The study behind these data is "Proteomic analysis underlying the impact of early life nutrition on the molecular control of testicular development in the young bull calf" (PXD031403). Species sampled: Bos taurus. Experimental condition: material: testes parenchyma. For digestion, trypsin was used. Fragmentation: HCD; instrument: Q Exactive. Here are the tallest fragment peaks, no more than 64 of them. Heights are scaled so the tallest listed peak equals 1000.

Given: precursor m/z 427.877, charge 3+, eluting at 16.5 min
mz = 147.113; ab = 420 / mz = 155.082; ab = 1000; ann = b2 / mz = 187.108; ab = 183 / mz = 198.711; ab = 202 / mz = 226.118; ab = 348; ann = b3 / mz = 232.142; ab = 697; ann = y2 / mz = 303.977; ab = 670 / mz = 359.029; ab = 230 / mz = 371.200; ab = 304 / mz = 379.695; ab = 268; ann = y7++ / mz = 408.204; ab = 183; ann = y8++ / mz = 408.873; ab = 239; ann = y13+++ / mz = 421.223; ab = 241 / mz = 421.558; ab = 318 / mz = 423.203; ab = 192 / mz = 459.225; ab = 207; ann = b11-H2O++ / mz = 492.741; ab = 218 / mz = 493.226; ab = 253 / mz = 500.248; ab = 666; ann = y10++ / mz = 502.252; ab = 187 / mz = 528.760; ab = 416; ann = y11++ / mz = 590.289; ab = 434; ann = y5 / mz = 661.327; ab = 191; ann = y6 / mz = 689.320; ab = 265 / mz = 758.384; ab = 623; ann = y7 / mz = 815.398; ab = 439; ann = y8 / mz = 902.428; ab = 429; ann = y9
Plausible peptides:
* GPAGPSGPAGK(cm)DGR | fair
Observed mass: 1280.609 Da